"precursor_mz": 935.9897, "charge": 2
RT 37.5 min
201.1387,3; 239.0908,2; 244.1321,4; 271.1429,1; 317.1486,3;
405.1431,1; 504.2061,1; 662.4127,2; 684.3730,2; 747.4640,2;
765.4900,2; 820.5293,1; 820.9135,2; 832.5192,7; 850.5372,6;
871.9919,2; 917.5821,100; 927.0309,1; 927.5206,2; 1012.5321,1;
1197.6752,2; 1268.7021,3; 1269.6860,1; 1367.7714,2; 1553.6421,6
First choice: GSEMVVAGKLQDRGPDVL - 90%
Elemental formula: C79H135N23O27S; Share of listed intensity explained: 10%; Cleavages seen: 6 of 17; Protein match: Inter-alpha-trypsin inhibitor heavy chain H4 (ITIH4, Q14624); Protein's organism: Homo sapiens; Residues the ladder does not order: G1-M4, G8-K9, L10-D16, V17-L18
Peaks accounted for:
b4: 405.14
b5: 504.21
y13++: 684.37
b16++: 820.91
y9: 1012.53
y11: 1197.68
y12: 1268.70
y12 13C: 1269.69
y13: 1367.77

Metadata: The sample material stems from Homo sapiens. Sample conditions: material: blood serum; clinical group: healthy; extract: endogenous peptides (below 10 kDa ultrafiltrate, C18 desalted). No protease digestion was performed before the peptides were measured. Data were collected on Q Exactive HF.